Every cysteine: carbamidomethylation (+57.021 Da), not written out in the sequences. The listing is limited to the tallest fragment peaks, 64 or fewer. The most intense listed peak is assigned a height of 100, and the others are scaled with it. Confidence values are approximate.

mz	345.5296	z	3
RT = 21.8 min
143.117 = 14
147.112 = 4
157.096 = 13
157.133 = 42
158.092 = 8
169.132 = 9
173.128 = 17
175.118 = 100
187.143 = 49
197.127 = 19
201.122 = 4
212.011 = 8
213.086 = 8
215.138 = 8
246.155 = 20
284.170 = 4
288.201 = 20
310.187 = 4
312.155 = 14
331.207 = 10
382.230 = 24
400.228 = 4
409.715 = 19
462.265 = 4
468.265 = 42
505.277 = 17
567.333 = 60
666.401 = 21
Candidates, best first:
- GVDPVVHGVR (99%)
Calculated mass: 1033.5669 Da; Precursor error: +0.1 ppm; Share of listed intensity explained: 59%; Bonds covered: 7 of 9; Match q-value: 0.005; Order not shown by the fragments: G1-V2, G8-V9
Matched peaks: 157.096 is b2, 158.092 is y1-NH3, 169.132 is internal PV-CO, 175.118 is y1, 197.127 is internal PV, 213.086 is internal DP, 284.170 is y5²⁺, 312.155 is internal VDP, 331.207 is y3, 382.230 is y7²⁺, 468.265 is y4, 567.333 is y5, 666.401 is y6

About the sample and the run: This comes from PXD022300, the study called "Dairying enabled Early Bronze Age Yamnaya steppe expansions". Recorded for this sample: organism: Homo sapiens; material: dental calculus (ancient). The digest was prepared with trypsin. Instrument of acquisition: Q Exactive HF.